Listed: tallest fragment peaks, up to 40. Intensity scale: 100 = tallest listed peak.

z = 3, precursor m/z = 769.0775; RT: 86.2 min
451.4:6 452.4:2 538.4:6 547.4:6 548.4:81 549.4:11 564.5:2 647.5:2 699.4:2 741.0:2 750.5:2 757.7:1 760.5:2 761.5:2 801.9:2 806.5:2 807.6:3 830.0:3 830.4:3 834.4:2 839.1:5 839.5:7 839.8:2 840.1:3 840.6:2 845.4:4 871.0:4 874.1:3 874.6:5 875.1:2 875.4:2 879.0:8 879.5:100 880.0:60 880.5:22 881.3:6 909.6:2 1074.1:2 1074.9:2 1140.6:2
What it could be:
#1 (tmtpro)-QNLFM(ox)GEEQFNVPK(tmtpro)	99%
Mods: a TMTpro tag on the N-terminus, oxidation on M5 and a TMTpro tag on K14; Chemical formula: C91[13C]14H163N21[15N]4O30S; Calculated monoisotopic mass: 2304.2069 Da; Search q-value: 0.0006; Residues whose order the peaks leave open: Q1-N2, L3-F4, M5-E7, E8-Q9
Interpreted peaks: 879.5 b12^2, 548.4 y2, 549.4 y2 M+1, 547.4 b2, 451.4 y1, 807.6 b4, 830.0 b11^2, 761.5 y4, 647.5 y3, 699.4 b9^2, 452.4 y1 M+1, 1140.6 b7

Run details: The sample derives from Macaca mulatta. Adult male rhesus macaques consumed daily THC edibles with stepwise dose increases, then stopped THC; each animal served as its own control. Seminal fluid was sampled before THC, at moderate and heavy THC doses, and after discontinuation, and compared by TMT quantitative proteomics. The sample: run type: fraction series; material: seminal fluid; mixed conditions: pre-THC, moderate THC, heavy THC and post-discontinuation samples plus pooled reference. Proteins were digested with trypsin. The experiment used Orbitrap Fusion as its mass spectrometer. Low-resolution MS/MS; allow 0.5 m/z on fragment masses.